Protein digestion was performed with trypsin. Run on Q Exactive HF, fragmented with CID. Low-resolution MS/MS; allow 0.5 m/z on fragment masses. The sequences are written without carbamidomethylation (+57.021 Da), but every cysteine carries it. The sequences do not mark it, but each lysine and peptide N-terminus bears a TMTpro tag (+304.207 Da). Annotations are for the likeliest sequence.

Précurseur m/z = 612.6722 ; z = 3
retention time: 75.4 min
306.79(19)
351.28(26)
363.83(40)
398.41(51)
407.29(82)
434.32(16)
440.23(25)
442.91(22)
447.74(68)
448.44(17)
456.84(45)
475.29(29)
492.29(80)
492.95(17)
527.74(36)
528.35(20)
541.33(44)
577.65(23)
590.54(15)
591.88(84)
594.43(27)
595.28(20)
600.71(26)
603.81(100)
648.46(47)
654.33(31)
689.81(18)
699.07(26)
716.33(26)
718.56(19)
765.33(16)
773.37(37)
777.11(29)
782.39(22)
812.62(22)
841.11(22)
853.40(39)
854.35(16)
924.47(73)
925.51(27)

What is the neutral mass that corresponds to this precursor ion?
It is 1834.995 Da, since (m/z − 1.00728) × 3 gives that value.

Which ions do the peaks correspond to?
b3²⁺ 306.79
b4²⁺ 363.83
b5²⁺ 407.29
y5 440.23
b6²⁺ 456.84
b2 475.29
b7²⁺ 492.29
b8²⁺ 527.74
y6 541.33
b9²⁺ 591.88
b3-H2O 594.43
b10²⁺ 648.46
y7 654.33
b11²⁺ 699.07
b12-H2O²⁺ 718.56
y8-NH3 765.33
b13²⁺ 777.11
y8 782.39
b14²⁺ 812.62
b15²⁺ 841.11
y9 853.40
y9 M+1 854.35
y10 924.47
y10 M+1 925.51

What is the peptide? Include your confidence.
  AVHNSVAAQLTGVAGH - near certain, 99%

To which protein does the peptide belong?
Zinc finger CCHC domain-containing protein 3 (ZCCHC3, Q9NUD5), residues 388 to 403.

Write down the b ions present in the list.
b2, b3, b4, b5, b6, b7, b8, b9, b10, b11, b13, b14 and b15.